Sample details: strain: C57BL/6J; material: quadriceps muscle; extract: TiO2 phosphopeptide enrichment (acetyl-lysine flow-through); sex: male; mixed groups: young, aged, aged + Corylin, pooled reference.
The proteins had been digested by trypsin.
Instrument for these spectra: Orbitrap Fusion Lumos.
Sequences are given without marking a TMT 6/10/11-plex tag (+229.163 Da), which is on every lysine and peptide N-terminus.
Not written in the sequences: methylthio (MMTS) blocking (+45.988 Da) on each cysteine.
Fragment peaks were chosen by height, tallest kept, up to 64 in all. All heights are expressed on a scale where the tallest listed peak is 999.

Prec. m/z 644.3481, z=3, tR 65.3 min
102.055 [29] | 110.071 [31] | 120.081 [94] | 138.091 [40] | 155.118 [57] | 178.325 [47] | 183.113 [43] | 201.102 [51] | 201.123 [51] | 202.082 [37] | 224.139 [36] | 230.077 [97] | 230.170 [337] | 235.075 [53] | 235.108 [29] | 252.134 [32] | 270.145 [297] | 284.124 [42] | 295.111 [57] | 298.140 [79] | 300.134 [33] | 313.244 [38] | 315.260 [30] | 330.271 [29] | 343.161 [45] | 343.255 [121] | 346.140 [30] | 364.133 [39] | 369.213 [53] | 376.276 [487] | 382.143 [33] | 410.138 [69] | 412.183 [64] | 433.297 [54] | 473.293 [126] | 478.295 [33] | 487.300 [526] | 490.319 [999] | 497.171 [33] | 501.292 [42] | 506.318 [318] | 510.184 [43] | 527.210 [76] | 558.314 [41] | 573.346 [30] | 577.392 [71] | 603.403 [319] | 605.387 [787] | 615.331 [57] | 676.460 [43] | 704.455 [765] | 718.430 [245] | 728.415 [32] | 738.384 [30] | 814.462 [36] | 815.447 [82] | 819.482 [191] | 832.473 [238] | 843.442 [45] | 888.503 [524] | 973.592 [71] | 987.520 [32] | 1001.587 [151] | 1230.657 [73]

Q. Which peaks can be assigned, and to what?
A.
* 376.28 = y1
* 490.32 = y2
* 603.40 = y3
* 718.43 = y4
* 832.47 = y5
* 343.26 = b1
* 506.32 = b2
* 605.39 = b3
* 704.46 = b4
* 819.48 = b5
* 473.29 = y2-NH3
* 814.46 = y5-H2O
* 815.45 = y5-NH3
* 888.50 = b6-H3PO4
* 1001.59 = b7-H3PO4
* 1230.66 = b9-H3PO4
* 315.26 = a1
* 577.39 = a3
* 676.46 = a4
* 202.08 = ND-CO internal
* 230.08 = ND internal
* 343.16 = IND internal
* 230.17 = whole tag

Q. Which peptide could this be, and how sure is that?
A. LYVVDS[Phospho]INDLNK (99%)

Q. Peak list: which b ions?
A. b1, b2, b3, b4 and b5.

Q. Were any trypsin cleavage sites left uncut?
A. Zero.